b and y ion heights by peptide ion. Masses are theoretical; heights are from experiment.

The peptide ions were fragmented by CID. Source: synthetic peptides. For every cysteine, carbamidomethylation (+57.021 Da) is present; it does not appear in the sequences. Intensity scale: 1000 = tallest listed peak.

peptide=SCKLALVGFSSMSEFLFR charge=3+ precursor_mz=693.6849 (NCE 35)
218.139: 23 [y3++]
245.128: 26 [b4++]
248.070: 25 [b2]
322.187: 529 [y2]
337.189: 16 [b6++]
356.195: 21 [y5++]
376.165: 34 [b3]
386.723: 80 [b7++]
415.234: 61 [b8++]
435.271: 255 [y3]
465.231: 112 [y7++]
488.768: 146 [b9++]
489.249: 109 [b4]
532.284: 205 [b10++]
552.263: 147 [y9++]
560.286: 102 [b5]
575.800: 156 [b11++]
582.340: 406 [y4]
641.320: 475 [b12++]
654.308: 338 [y11++]
673.370: 781 [b6]
684.836: 1000 [b13++]
703.842: 45 [y12++]
711.382: 338 [y5]
749.357: 304 [b14++]
760.384: 173 [y13++]
772.439: 278 [b7]
798.414: 918 [y6]
829.460: 290 [b8]
852.445: 52 [y15++]
879.434: 781 [b16++]
916.492: 288 [y16++]
929.455: 322 [y7]
952.968: 151 [b17++]
976.528: 252 [b9]
996.508: 34 [y17++]
1016.487: 239 [y8]
1063.560: 68 [b10]
1103.519: 216 [y9]
1150.593: 35 [b11]
1250.587: 10 [y10]
1281.633: 6 [b12]
1307.609: 21 [y11]
1497.708: 3 [b14]

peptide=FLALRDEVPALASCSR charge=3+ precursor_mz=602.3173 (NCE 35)
175.119: 3 [y1]
255.110: 4 [y4++]
261.160: 27 [b2]
262.151: 35 [y2]
290.629: 6 [y5++]
301.195: 5 [b5++]
332.197: 7 [b3]
347.171: 28 [y6++]
358.708: 7 [b6++]
422.182: 235 [y3]
423.229: 50 [b7++]
431.216: 1000 [y8++]
445.281: 6 [b4]
472.764: 173 [b8++]
480.750: 24 [y9++]
509.214: 381 [y4]
521.290: 104 [b9++]
556.809: 172 [b10++]
580.251: 447 [y5]
613.351: 262 [b11++]
648.869: 456 [b12++]
680.836: 15 [y12++]
692.385: 158 [b13++]
693.335: 230 [y6]
716.409: 22 [b6]
737.378: 42 [y13++]
764.372: 80 [y7]
772.896: 291 [y14++]
829.438: 21 [y15++]
845.452: 54 [b7]
861.425: 236 [y8]
944.520: 657 [b8]
960.493: 5 [y9]
1041.573: 3 [b9]
1112.610: 44 [b10]
1204.563: 1 [y11]
1225.694: 7 [b11]
1296.731: 1 [b12]

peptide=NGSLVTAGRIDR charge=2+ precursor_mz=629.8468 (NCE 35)
259.104: 43 [b3]
290.146: 49 [y2]
344.198: 18 [y6++]
372.188: 50 [b4]
394.722: 54 [y7++]
403.230: 52 [y3]
428.735: 8 [b9++]
444.257: 41 [y8++]
471.256: 30 [b5]
485.277: 4 [b10++]
500.799: 48 [y9++]
544.315: 83 [y10++]
559.331: 23 [y4]
572.304: 88 [b6]
572.825: 88 [y11++]
616.353: 24 [y5]
643.341: 6 [b7]
687.390: 4 [y6]
700.362: 13 [b8]
788.437: 58 [y7]
856.464: 56 [b9]
887.506: 19 [y8]
969.548: 25 [b10]
1000.590: 2 [y9]
1084.575: 1000 [b11]
1087.622: 3 [y10]

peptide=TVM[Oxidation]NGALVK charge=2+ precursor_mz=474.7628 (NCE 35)
147.113: 28 [y1]
201.123: 214 [b2]
244.166: 3 [y5++]
246.181: 40 [y2]
301.187: 4 [y6++]
348.159: 36 [b3]
359.265: 34 [y3]
374.705: 230 [y7++]
424.239: 78 [y8++]
430.302: 26 [y4]
462.202: 33 [b4]
487.324: 31 [y5]
519.223: 8 [b5]
590.260: 18 [b6]
601.367: 151 [y6]
703.344: 22 [b7]
748.402: 1000 [y7]
802.413: 71 [b8]
847.471: 9 [y8]

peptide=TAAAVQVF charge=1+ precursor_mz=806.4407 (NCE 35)
244.129: 3 [b3]
265.155: 1 [y2]
315.166: 24 [b4]
393.213: 65 [y3]
414.235: 101 [b5]
492.282: 25 [y4]
542.293: 203 [b6]
563.319: 13 [y5]
634.356: 38 [y6]
641.362: 1000 [b7]
705.393: 1 [y7]

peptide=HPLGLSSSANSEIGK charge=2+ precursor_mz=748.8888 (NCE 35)
235.119: 319 [b2]
317.218: 107 [y3]
348.203: 51 [b3]
390.206: 17 [b8++]
403.206: 54 [y8++]
405.224: 35 [b4]
446.261: 89 [y4]
490.238: 26 [y10++]
518.309: 67 [b5]
526.262: 46 [b11++]
533.293: 48 [y5]
575.291: 96 [y12++]
605.341: 105 [b6]
631.833: 50 [y13++]
647.325: 108 [b13++]
647.336: 108 [y6]
675.836: 188 [b14++]
680.359: 827 [y14++]
692.373: 211 [b7]
718.373: 170 [y7]
779.405: 17 [b8]
805.405: 215 [y8]
850.442: 31 [b9]
892.437: 80 [y9]
964.485: 36 [b10]
979.469: 159 [y10]
1051.517: 52 [b11]
1092.553: 20 [y11]
1149.575: 436 [y12]
1180.559: 69 [b12]
1262.659: 1000 [y13]
1293.643: 59 [b13]
1350.665: 88 [b14]
1359.711: 40 [y14]

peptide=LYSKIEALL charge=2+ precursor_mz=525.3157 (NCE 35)
245.186: 98 [y2]
277.155: 306 [b2]
303.186: 1 [b5++]
316.223: 51 [y3]
364.187: 33 [b3]
367.708: 2 [b6++]
387.242: 4 [y7++]
403.226: 51 [b7++]
459.768: 475 [b8++]
468.774: 36 [y8++]
492.282: 37 [b4]
558.350: 20 [y5]
605.366: 52 [b5]
686.445: 40 [y6]
734.408: 166 [b6]
773.477: 1000 [y7]
805.445: 314 [b7]
918.529: 595 [b8]
936.540: 58 [y8]

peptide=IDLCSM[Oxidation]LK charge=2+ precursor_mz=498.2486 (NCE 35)
147.113: 16 [y1]
229.118: 302 [b2]
260.197: 45 [y2]
327.651: 4 [y5++]
342.202: 130 [b3]
384.193: 498 [y6++]
407.232: 42 [y3]
441.707: 31 [y7++]
494.264: 54 [y4]
502.233: 8 [b4]
589.265: 13 [b5]
654.295: 533 [y5]
736.300: 32 [b6]
767.379: 1000 [y6]
849.384: 59 [b7]
882.406: 266 [y7]

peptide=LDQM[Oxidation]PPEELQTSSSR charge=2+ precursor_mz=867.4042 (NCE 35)
262.151: 4 [y2]
349.183: 22 [y3]
357.177: 51 [b3]
436.215: 37 [y4]
454.228: 1 [y8++]
504.212: 244 [b4]
537.263: 83 [y5]
567.275: 11 [y10++]
601.265: 17 [b5]
615.802: 198 [y11++]
665.321: 73 [y6]
689.319: 86 [y12++]
698.318: 2 [b6]
753.349: 105 [y13++]
778.405: 77 [y7]
810.862: 22 [y14++]
827.360: 32 [b7]
907.448: 57 [y8]
956.403: 43 [b8]
1036.491: 11 [y9]
1069.487: 33 [b9]
1133.543: 84 [y10]
1197.546: 42 [b10]
1230.596: 1000 [y11]
1298.593: 23 [b11]
1377.631: 39 [y12]
1385.625: 18 [b12]
1472.657: 5 [b13]
1505.690: 1 [y13]
1559.689: 6 [b14]
1620.717: 1 [y14]

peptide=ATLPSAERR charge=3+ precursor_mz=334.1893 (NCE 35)
166.114: 5 [y2++]
173.092: 113 [b2]
175.119: 57 [y1]
266.154: 5 [y4++]
286.176: 12 [b3]
309.670: 12 [y5++]
331.220: 1 [y2]
358.196: 504 [y6++]
383.229: 10 [b4]
413.725: 23 [b8++]
414.738: 1000 [y7++]
460.263: 1 [y3]
465.262: 115 [y8++]
470.261: 76 [b5]
541.298: 2 [b6]
670.341: 2 [b7]
715.385: 1 [y6]

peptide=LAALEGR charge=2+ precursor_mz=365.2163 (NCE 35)
175.119: 19 [y1]
185.128: 393 [b2]
232.140: 104 [y2]
237.637: 1 [y4++]
256.166: 152 [b3]
273.156: 50 [y5++]
308.674: 9 [y6++]
361.183: 30 [y3]
369.250: 1 [b4]
474.267: 183 [y4]
498.292: 29 [b5]
545.304: 1000 [y5]
555.314: 2 [b6]
616.341: 100 [y6]

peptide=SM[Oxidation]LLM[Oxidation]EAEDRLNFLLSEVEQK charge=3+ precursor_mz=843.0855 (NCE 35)
235.075: 2 [b2]
252.145: 1 [y4++]
275.171: 23 [y2]
348.159: 126 [b3]
360.182: 2 [y6++]
404.214: 53 [y3]
461.243: 81 [b4]
473.266: 7 [y8++]
503.282: 97 [y4]
546.800: 13 [y9++]
604.768: 87 [b10++]
608.278: 47 [b5]
632.325: 122 [y5]
660.364: 7 [y11++]
661.310: 79 [b11++]
718.331: 97 [b12++]
719.357: 733 [y6]
737.321: 55 [b6]
738.414: 134 [y12++]
791.866: 396 [b13++]
795.928: 173 [y13++]
808.358: 107 [b7]
832.441: 503 [y7]
848.408: 62 [b14++]
860.449: 174 [y14++]
895.968: 324 [y15++]
904.950: 300 [b15++]
937.401: 32 [b8]
945.525: 286 [y8]
948.466: 122 [b16++]
960.489: 323 [y16++]
1012.987: 29 [b17++]
1034.007: 865 [y17++]
1052.427: 37 [b9]
1062.521: 150 [b18++]
1090.549: 642 [y18++]
1092.594: 191 [y9]
1127.042: 25 [b19++]
1147.091: 1000 [y19++]
1191.072: 41 [b20++]
1206.636: 116 [y10]
1208.529: 47 [b10]
1220.609: 11 [y20++]
1319.721: 22 [y11]
1321.613: 27 [b11]
1435.656: 19 [b12]
1475.822: 8 [y12]
1582.724: 7 [b13]
1590.849: 1 [y13]
1695.808: 7 [b14]
1719.891: 1 [y14]
1790.928: 1 [y15]
1808.892: 4 [b15]

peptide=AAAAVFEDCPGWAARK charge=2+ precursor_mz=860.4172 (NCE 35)
285.156: 75 [b4]
303.214: 33 [y2]
374.251: 49 [y3]
384.224: 110 [b5]
445.288: 163 [y4]
473.240: 44 [y8++]
530.753: 22 [y9++]
531.293: 73 [b6]
595.275: 25 [y10++]
631.367: 53 [y5]
660.335: 85 [b7]
668.809: 195 [y11++]
688.389: 78 [y6]
718.343: 174 [y12++]
753.862: 217 [y13++]
775.362: 293 [b8]
785.442: 509 [y7]
787.364: 76 [b15++]
789.380: 289 [y14++]
935.393: 87 [b9]
945.472: 1000 [y8]
1032.446: 50 [b10]
1060.499: 348 [y9]
1089.467: 32 [b11]
1189.542: 321 [y10]
1275.546: 90 [b12]
1336.610: 645 [y11]
1346.583: 39 [b13]
1417.620: 30 [b14]
1435.679: 150 [y12]
1506.716: 20 [y13]
1573.722: 38 [b15]
1577.753: 15 [y14]